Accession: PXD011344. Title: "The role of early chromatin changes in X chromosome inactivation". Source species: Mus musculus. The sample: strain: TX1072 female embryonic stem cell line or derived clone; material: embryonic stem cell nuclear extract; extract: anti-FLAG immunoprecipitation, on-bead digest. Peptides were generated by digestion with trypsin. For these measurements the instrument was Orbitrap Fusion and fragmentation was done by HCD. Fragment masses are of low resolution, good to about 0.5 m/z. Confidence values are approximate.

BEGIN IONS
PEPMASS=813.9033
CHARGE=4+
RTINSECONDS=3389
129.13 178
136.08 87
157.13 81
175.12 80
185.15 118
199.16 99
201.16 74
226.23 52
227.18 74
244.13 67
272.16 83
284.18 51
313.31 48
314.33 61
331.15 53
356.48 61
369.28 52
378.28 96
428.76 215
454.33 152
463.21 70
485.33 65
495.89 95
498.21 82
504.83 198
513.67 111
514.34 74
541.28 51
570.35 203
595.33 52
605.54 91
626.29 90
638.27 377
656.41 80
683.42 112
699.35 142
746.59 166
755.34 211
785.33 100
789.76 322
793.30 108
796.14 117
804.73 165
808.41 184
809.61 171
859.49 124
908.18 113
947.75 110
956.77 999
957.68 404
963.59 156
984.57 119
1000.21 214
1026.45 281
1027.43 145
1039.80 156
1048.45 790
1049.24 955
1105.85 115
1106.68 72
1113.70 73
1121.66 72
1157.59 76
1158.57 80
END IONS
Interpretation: HSSGEQETSTLPSPPLLTTVEDVNQDNKTK (90%)
Modified residues: none | Molecular formula: C136H222N38O54 | Calculated monoisotopic mass: 3251.5794 Da | Mass error: +1.5 ppm | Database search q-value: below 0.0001 | Species: Mus musculus | Measured neutral mass: 3251.584 Da
Annotated peaks: 746.59 y13++; 859.49 y15++ +LL; 908.18 y16++ +P; 956.77 y17++ +P; 638.27 y17+++; 1000.21 y18++ +S; 1048.45 y19++ +P; 369.28 b4; 185.15 b4++; 498.21 b5 +E; 626.29 b6 +Q; 755.34 b7 +E; 378.28 b7++; 428.76 b8++ +T; 1157.59 b11 +STL; 129.13 y1-H2O; 1026.45 b10-H2O; 284.18 a3